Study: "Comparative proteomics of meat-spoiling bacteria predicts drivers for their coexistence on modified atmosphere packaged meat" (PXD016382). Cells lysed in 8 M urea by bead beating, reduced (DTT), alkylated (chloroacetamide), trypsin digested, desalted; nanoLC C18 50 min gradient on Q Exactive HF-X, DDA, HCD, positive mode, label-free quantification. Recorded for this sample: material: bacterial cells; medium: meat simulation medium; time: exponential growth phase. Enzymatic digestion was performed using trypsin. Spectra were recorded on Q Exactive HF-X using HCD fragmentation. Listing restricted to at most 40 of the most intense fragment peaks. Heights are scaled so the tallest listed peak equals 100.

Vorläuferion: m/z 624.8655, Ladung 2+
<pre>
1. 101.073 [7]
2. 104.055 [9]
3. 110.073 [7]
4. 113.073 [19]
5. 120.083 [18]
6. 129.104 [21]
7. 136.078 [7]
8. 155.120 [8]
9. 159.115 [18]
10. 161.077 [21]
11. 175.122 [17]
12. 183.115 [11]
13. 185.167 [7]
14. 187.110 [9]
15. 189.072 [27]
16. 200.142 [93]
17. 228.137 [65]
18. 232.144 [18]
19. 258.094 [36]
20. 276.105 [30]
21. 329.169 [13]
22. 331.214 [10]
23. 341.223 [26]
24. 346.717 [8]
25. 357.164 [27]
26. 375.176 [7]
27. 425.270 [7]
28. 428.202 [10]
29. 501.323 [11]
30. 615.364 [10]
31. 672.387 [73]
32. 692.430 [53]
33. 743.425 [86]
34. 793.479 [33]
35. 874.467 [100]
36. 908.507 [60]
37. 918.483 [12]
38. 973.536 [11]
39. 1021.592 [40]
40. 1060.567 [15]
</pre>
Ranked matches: {"NLIDTPGIIHR": 0.99}
Chemical formula: C55H93N17O16
Monoisotopic mass: 1247.6986 Da
Share of listed intensity explained: 38%
Backbone bonds with an ion: 6 of 10
Residues whose order the peaks leave open: N1-L2, P6-I8, I9-H10
Peak identities: a2 (200.142); b2 (228.137); y8 (908.507); y6 (692.430); y9 (1021.592); y7 (793.479); b3 (341.223); y1 (175.122); y6++ (346.717); y3 (425.270); immonium H (110.073)